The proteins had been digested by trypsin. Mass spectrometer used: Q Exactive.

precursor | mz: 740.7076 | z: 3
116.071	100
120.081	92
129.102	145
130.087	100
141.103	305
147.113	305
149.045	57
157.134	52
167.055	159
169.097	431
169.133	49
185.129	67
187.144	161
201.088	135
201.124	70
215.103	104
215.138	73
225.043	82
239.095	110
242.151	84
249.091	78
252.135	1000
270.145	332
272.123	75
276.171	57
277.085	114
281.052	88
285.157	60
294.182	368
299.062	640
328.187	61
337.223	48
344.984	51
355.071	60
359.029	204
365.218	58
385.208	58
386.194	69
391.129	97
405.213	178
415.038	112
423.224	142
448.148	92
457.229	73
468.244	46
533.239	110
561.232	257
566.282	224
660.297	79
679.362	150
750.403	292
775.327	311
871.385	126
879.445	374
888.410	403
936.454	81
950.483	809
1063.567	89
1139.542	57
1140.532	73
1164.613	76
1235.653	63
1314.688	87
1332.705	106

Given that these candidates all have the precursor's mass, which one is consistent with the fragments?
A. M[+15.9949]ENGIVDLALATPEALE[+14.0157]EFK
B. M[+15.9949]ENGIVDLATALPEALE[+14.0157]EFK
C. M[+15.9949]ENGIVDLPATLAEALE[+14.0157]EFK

Best fit: C
Matches among the b and y ions: 15 for A, 15 for B and 19 for C.

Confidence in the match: probable
What each peak is:
* 252.135 = int. PAT-H2O
* 950.483 = y8+
* 169.097 = int. PA
* 888.410 = b8+
* 879.445 = y7+
* 294.182 = y2+
* 270.145 = int. PAT
* 775.327 = b7+
* 147.113 = y1+
* 141.103 = int. PA-CO
* 750.403 = y6+
* 561.232 = b5+
* 566.282 = y4+
* 405.213 = y3-H2O+
* 187.144 = int. TL-CO
* 679.362 = y5+
* 129.102 = y1-H2O+
* 423.224 = y3+
* 201.088 = int. AE
* 871.385 = b8-NH3+
* 277.085 = b2+
* 533.239 = a5+
* 1332.705 = y12+
* 215.103 = int. VD
* 130.087 = y1-NH3+
* 391.129 = b3+
* 448.148 = b4+
* 120.081 = immonium F
* 1063.567 = y9+
* 1314.688 = y12-H2O+
* 660.297 = b6+
* 249.091 = a2+
* 1164.613 = y10+
* 272.123 = int. AEA
* 1140.532 = b11-NH3+
* 215.138 = int. TL
* 457.229 = int. EALE[+14.0157]
* 386.194 = int. LE[+14.0157]E
* 185.129 = int. LA
* 1235.653 = y11+
* 328.187 = int. IVD
* 285.157 = int. NGI
* 385.208 = int. GIVD
* 1139.542 = b11-H2O+
* 276.171 = y2-H2O+
* 157.134 = int. LA-CO